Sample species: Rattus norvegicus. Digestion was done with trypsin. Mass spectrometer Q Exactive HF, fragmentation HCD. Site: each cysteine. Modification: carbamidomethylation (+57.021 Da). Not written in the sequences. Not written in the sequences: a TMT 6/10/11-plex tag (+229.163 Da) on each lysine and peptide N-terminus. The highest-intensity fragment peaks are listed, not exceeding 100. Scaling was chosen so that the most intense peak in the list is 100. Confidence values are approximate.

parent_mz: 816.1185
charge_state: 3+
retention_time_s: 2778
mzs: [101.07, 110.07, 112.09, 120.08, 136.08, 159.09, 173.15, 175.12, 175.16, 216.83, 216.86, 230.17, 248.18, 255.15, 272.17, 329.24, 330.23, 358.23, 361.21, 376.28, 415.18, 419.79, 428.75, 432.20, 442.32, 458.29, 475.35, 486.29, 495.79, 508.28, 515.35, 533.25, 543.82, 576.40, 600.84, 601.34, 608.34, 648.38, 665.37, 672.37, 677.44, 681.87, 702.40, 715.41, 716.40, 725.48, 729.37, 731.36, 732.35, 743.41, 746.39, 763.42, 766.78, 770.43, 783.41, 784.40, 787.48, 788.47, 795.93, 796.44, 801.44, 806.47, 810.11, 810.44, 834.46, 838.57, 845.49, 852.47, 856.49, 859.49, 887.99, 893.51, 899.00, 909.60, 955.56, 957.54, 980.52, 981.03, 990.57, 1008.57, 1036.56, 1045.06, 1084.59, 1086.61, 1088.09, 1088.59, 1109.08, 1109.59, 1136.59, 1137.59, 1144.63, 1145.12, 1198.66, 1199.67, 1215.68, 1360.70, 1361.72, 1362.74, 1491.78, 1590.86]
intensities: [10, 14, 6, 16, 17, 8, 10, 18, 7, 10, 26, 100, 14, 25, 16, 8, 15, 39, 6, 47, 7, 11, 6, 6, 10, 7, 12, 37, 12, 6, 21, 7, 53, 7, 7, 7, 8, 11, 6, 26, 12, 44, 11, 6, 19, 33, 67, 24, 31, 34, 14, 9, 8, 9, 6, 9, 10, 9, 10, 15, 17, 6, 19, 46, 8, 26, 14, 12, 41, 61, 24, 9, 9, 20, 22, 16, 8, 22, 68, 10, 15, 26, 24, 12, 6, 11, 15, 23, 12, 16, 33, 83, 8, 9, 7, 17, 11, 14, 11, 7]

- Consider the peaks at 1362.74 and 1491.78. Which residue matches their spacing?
  The gap comes to 129.04. The residue that fits is glutamate (E), residue mass 129.04.

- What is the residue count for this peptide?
  16 amino acid residues.

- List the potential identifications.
  QQWALVEFEKPVTCPR
Estimated confidence: near certain, 99%
Could also be: none in contention

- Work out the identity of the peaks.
    101.07 immonium Q
  112.09 immonium R-NH3
  120.08 immonium F
  159.09 immonium W
  175.12 y1
  230.17 tag ion
  255.15 y2-NH3
  272.17 y2
  330.23 a1
  358.23 b1
  415.18 y3-NH3
  432.20 y3
  458.29 a2
  486.29 b2
  533.25 y4
  543.82 y7 2+
  608.34 y8 2+
  672.37 b3
  681.87 y9 2+
  715.41 a4
  729.37 y6
  743.41 b4
  746.39 y10 2+
  763.42 internal EFEK
  795.93 y11 2+
  796.44 y11 2+ isotope
  810.11 parent-H2O 3+
  810.44 parent-NH3 3+
  852.47 y12 2+
  856.49 b5
  859.49 b10 2+
  887.99 y13 2+
  955.56 b6
  957.54 b12 2+
  981.03 y14 2+
  1036.56 y15-NH3 2+
  1045.06 y15 2+
  1084.59 b7
  1088.09 b14 2+
  1088.59 b14 2+ isotope
  1198.66 y8-NH3
  1199.67 y8-NH3 isotope
  1215.68 y8
  1360.70 b9
  1362.74 y9
  1491.78 y10
  1590.86 y11
Likely co-fragmented peptide: VSVPLIAQGNSYPSETTVK [z=3] - y1 376.28, y2 475.35, y4 677.44, b5 725.48, b6 838.57, b7 909.60, y7 990.57